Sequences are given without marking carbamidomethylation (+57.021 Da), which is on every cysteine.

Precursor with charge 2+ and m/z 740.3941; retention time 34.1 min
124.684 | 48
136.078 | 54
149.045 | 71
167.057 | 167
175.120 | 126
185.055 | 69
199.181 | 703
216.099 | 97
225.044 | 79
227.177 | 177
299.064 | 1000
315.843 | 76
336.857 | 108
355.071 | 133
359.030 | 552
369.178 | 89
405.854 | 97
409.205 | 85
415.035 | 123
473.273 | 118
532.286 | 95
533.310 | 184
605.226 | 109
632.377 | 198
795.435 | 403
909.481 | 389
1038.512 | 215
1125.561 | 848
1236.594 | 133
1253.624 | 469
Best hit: LLQSENYVTKRQ(+0.98)
Est. probability: 99%
Chemical formula: C64H106N18O22 | Monoisotopic mass: 1478.7729 Da | Mass error: +0.5 ppm | Share of listed intensity explained: 55% | Backbone bonds with an ion: 7 of 11 | Neutral mass: 1478.774 Da | Residues the ladder does not order: T9-Q12
Fragment matches:
533.310 y4
632.377 y5
795.435 y6
909.481 y7
1038.512 y8
1125.561 y9
1253.624 y10
227.177 b2
1236.594 y10-NH3
199.181 a2
216.099 internal-QS
136.078 imm. Y

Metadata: The sample was obtained from Homo sapiens. Precursor fragmentation: HCD.